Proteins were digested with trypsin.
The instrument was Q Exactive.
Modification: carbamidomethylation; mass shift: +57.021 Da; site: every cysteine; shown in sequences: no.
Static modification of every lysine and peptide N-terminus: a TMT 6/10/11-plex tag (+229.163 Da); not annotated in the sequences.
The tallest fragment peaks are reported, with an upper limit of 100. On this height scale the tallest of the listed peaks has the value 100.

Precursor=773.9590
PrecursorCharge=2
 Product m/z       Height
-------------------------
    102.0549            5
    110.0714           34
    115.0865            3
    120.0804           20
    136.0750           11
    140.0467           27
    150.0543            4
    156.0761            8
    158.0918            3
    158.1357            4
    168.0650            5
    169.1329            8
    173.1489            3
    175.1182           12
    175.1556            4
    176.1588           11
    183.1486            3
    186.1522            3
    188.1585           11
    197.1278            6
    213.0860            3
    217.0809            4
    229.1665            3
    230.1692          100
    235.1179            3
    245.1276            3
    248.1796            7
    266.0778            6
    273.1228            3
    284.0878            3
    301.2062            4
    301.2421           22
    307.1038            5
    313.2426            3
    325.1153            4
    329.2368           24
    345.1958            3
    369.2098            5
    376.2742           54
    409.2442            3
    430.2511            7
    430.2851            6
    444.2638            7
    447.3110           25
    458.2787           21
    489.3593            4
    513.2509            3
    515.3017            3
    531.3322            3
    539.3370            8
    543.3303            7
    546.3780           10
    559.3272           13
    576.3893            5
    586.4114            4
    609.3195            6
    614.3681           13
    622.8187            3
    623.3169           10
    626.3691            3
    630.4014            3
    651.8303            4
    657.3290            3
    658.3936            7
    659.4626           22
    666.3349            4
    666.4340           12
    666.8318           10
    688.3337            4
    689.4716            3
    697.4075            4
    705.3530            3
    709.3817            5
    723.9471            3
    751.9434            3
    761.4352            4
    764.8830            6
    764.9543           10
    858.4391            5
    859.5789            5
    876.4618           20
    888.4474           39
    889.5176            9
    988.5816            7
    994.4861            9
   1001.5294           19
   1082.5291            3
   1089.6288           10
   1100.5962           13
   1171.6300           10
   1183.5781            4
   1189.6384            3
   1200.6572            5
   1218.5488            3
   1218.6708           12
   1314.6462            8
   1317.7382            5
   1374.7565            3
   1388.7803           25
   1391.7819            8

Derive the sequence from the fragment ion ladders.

Precursor m/z = 773.9590, charge = 2+, neutral mass = 1545.903 Da.

Start at 19.018 (water plus a proton) and follow the y series from the C-terminus:
y1 376.2742: +357.2564 = K(+229.16)
y2 447.3110: +71.0368 = A
y3 546.3780: +99.0670 = V
y4 659.4626: +113.0846 = L/I
y6 889.5176: +230.0550 = possibly D + D
y7 988.5816: +99.0640 = V
y8 1089.6288: +101.0472 = T
y9 1218.6708: +129.0420 = E
From the last y ion to the intact peptide (MH+): 328.24 = V with the terminal +229.16

From a start of one proton (1.007), the b ions read from the N-terminal end:
b1 329.2368: +328.2295 = V with the terminal +229.16
b2 458.2787: +129.0419 = E
b3 559.3272: +101.0485 = T
b4 658.3936: +99.0664 = V
b6 888.4474: +230.0538 = possibly D + D
b7 1001.5294: +113.0820 = L/I
b8 1100.5962: +99.0668 = V
b9 1171.6300: +71.0338 = A
Gap from the last b ion to MH+ - H2O: 357.27 = K(+229.16)

Sequence with mass gaps: VETV[gap 230.0538]LVAK. Each L may be isoleucine.

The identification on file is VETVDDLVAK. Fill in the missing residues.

The gap of 230.0538 is DD, calculated 230.054.
Calculated mass 1545.902 Da; observed 1545.903 Da.

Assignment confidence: confident
Peak labels: 102.0549 -> imm. E; 230.1692 -> tag ion; 301.2421 -> a1; 329.2368 -> b1; 376.2742 -> y1; 430.2851 -> a2; 447.3110 -> y2; 458.2787 -> b2; 531.3322 -> a3; 546.3780 -> y3; 559.3272 -> b3; 630.4014 -> a4; 658.3936 -> b4; 659.4626 -> y4; 764.9543 -> parent-H2O++; 888.4474 -> b6; 889.5176 -> y6; 988.5816 -> y7; 1001.5294 -> b7; 1089.6288 -> y8; 1100.5962 -> b8; 1171.6300 -> b9; 1200.6572 -> y9-H2O; 1218.6708 -> y9